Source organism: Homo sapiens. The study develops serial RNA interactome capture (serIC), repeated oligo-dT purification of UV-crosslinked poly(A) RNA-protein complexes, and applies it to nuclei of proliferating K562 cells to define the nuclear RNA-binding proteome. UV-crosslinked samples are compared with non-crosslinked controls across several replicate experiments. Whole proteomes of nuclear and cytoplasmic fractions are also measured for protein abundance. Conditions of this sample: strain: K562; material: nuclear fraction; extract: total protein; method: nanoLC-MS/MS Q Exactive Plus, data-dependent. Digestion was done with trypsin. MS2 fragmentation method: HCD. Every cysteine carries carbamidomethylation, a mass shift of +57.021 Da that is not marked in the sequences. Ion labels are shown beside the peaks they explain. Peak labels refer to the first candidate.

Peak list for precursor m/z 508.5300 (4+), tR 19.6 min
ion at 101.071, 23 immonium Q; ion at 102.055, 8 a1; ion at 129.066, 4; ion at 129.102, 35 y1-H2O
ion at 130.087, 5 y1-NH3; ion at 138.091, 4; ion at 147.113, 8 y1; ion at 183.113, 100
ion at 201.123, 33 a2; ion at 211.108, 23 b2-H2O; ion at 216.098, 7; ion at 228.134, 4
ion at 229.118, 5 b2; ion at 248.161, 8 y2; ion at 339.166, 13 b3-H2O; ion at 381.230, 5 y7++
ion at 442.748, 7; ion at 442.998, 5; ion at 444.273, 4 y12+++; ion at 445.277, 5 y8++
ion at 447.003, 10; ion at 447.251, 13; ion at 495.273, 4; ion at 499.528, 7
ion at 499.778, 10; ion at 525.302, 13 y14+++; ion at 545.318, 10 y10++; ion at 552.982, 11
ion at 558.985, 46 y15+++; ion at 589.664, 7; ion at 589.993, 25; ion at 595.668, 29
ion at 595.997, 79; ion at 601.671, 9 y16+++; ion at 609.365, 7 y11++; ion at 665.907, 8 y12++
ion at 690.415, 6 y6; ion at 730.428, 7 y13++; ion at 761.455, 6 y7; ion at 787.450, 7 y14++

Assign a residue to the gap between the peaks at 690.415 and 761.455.
Measured gap 71.040 versus residue mass 71.037: a match to alanine (A).

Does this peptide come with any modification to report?
No, none to report.

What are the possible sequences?
EVQTNELKAEKASQKVTK (prob. 0.90)

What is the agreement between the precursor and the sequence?
Calc. m/z 508.5325, error -4.9 ppm.

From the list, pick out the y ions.
y1, y2, y6, y7, y8, y10, y11, y12, y13, y14, y15 and y16.

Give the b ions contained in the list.
b2.

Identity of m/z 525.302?
The m/z 525.302 peak is y14+++, meaning the last 14 residues (NELKAEKASQKVTK), charge 3+.